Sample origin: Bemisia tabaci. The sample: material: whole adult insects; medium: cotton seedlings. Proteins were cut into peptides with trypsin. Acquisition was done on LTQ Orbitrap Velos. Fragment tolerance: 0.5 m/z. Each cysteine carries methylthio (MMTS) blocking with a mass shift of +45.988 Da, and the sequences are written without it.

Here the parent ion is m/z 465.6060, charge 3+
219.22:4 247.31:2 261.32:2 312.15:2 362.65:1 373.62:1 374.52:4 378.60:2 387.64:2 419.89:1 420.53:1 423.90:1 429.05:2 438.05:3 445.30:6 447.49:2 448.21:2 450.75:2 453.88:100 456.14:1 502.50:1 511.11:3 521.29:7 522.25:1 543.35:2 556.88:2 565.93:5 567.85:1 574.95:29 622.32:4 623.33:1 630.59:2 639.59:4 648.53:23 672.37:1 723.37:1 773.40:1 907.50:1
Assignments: y4 (374.52), y5 (521.29), y6 (622.32), y9^2 (453.88), y10^2 (511.11), y11^2 (574.95), y12^2 (648.53), b2 (247.31), b7^2 (387.64), b8^2 (438.05), y11-H2O^2 (565.93), y12-H2O^2 (639.59), a2 (219.22), y5 M+1 (522.25), y6 M+1 (623.33)
Ranked matches:
* VFKLPSTTFIGGK (confidence 0.99)
Formula: C67H107N15O17 | Calculated mass: 1393.7969 Da | Share of listed intensity explained: 83% | Bonds covered: 7 of 12 | Protein: 2-oxoglutarate dehydrogenase complex component E1 (BEMITA_LOCUS5149, A0A9P0F2D5) | Precursor neutral mass: 1393.796 Da